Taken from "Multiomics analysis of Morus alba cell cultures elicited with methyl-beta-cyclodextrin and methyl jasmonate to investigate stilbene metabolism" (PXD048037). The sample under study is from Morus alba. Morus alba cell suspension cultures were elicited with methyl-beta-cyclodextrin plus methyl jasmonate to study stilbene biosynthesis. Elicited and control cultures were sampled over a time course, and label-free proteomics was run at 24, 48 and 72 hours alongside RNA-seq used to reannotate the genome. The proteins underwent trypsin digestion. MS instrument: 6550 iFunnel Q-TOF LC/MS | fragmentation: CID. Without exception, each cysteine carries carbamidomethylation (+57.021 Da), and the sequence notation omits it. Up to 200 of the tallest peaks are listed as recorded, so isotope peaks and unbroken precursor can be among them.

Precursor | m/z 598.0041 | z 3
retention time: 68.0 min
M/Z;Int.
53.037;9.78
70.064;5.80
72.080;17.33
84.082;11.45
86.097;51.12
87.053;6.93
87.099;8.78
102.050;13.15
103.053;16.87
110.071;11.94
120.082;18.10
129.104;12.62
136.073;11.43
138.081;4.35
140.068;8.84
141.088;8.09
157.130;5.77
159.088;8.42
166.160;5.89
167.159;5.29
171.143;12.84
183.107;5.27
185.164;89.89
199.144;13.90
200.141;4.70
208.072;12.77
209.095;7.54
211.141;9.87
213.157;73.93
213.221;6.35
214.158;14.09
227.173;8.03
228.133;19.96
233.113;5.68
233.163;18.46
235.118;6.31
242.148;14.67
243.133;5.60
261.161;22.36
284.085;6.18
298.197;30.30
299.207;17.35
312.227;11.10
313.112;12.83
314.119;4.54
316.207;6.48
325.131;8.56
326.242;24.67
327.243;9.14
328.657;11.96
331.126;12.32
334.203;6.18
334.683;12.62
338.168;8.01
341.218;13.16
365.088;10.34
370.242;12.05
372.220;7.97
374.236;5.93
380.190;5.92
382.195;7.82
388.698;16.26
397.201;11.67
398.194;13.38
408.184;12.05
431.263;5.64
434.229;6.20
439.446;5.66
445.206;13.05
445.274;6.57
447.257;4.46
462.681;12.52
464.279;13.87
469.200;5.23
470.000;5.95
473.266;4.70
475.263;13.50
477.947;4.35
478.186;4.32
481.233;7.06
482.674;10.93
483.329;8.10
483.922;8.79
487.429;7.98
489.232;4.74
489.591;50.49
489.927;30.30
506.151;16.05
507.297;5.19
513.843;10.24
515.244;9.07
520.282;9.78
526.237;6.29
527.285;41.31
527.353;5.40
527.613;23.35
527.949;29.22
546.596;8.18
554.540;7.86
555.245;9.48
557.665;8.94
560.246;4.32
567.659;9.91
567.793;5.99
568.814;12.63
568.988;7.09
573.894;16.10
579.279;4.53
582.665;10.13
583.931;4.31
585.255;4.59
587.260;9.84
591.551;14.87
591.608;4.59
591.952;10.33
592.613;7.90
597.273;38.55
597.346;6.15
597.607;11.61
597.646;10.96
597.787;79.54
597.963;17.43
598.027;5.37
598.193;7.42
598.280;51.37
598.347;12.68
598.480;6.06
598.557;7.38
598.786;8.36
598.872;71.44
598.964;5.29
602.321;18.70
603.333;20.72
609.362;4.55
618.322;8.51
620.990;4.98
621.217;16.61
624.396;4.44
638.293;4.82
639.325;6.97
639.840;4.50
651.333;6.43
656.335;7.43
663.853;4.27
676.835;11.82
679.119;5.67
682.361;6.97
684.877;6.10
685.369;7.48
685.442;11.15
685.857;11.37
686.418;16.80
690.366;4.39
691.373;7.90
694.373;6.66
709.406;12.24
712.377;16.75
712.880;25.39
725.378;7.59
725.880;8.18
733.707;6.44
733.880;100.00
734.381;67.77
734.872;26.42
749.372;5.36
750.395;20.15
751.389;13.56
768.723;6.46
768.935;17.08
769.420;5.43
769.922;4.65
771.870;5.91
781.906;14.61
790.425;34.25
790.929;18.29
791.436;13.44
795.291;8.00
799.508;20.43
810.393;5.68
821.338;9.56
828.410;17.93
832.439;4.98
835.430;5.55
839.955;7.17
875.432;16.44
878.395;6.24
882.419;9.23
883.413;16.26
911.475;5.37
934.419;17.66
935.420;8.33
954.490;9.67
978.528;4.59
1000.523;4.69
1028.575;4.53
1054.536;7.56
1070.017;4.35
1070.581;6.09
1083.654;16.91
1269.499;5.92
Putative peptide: no reliable match